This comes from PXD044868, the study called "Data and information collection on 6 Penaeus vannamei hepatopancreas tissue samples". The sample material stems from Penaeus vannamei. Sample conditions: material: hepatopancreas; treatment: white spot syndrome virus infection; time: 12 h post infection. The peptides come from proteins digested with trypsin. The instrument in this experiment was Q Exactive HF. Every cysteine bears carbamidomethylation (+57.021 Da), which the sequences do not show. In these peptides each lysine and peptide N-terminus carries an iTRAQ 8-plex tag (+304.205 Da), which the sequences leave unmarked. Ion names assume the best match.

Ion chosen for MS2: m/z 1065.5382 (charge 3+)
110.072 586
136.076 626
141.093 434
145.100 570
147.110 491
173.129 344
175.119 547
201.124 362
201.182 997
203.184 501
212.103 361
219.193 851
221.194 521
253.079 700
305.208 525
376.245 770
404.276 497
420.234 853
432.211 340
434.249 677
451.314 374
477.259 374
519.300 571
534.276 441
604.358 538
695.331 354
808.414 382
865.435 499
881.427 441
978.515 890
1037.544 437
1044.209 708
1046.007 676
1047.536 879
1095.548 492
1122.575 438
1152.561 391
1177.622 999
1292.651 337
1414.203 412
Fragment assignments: 175.119 y1 +R | 1177.622 y11 | 1292.651 y12 +N(deam) | 376.245 b1 +A | 604.358 b3 +LD | 695.331 y13-NH3++ | 1044.209 precursor-CH4SO+++ | 136.076 Imm-Y
Peptide call: ALDEEM(ox)KEAFNN(deam)AYLELGGLGER 0.60; else other 0.40